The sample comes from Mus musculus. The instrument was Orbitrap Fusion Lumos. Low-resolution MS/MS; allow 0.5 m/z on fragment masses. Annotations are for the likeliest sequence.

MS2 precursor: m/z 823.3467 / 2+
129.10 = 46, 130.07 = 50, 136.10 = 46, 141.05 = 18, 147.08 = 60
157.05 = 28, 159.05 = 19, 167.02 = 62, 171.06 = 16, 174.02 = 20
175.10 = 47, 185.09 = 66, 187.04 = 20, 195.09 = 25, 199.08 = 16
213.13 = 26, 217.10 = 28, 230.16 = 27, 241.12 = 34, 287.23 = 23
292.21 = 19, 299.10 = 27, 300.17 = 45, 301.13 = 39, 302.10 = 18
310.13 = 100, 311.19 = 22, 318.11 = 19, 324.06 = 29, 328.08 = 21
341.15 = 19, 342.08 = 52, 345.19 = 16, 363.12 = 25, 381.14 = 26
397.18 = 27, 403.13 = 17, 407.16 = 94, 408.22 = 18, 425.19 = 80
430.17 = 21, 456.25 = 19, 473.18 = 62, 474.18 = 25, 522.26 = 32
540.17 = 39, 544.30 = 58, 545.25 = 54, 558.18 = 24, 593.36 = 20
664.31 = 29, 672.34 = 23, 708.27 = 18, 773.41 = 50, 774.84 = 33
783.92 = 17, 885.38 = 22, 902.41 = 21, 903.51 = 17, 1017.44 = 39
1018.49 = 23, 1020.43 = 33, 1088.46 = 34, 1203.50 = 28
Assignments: [(129.10, "y1-H2O"), (130.07, "y1-NH3"), (136.10, "Imm-Y"), (147.08, "y1"), (213.13, "a2"), (241.12, "b2"), (292.21, "y2-H2O"), (310.13, "y2"), (324.06, "b3-H2O"), (342.08, "b3"), (425.19, "b4-H2O"), (456.25, "y3-NH3"), (473.18, "y3"), (474.18, "y3 isotope"), (540.17, "b5-H2O"), (544.30, "y4"), (558.18, "b5"), (593.36, "y10-H2O 2+"), (672.34, "y5"), (773.41, "y6"), (885.38, "y7-NH3"), (902.41, "y7"), (1017.44, "y8"), (1018.49, "y8 isotope"), (1088.46, "y9"), (1203.50, "y10")]
Likeliest peptide: [Ammonia-loss]-QETTDADETQAYYK (confidence 0.99)
Modifications: ammonia loss on the N-terminus
Calculated monoisotopic mass: 1644.6791 Da
Cleavages seen: 12 of 13
Protein: Ermin (Ermn, Q5EBJ4)
Measured neutral mass: 1644.679 Da